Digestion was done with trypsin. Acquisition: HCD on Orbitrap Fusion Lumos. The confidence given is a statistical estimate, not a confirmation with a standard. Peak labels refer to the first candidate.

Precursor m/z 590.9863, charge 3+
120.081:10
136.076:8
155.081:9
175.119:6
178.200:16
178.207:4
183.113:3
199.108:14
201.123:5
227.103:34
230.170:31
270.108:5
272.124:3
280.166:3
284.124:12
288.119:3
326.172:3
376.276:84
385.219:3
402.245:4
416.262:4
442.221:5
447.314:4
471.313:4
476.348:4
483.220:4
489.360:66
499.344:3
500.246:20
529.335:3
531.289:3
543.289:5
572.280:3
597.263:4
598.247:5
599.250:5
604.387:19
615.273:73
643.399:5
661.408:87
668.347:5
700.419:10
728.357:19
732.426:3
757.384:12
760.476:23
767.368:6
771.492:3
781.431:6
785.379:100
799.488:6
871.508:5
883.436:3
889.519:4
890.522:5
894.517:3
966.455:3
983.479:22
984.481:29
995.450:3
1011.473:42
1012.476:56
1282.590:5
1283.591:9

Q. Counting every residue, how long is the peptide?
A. Peptide length = 14 residues.

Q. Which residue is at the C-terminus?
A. That is lysine (K).

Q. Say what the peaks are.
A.
  376.276 y1 +K(tmt)
  489.360 y2 +I
  604.387 y3 +D
  661.408 y4 +G
  760.476 y5 +V
  889.519 y6 +E
  385.219 b3 +REV
  500.246 b4 +D
  615.273 b5 +D
  728.357 b6 +L
  785.379 b7 +G
  1011.473 b9 +PE
  1282.590 b12 +VGD
  643.399 y4-18
  871.508 y6-18
  483.220 b4-17
  597.263 b5-18
  598.247 b5-17
  767.368 b7-18
  757.384 a7
  983.479 a9
  155.081 GP internal
  199.108 PE-28 internal
  227.103 PE internal
  272.124 VGD internal
  284.124 GPE internal
  326.172 PEV internal
  230.170 intact tag

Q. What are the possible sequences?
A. REVDDLGPEVGDIK(tmt) (firm, 99%)

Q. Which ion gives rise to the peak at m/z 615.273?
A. The peak at m/z 615.273 comes from b5, that is, the first 5 residues (REVDD), charge 1+.

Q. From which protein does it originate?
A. ATP-dependent RNA helicase DHX15 (Dhx15, O35286), residues 371 to 384.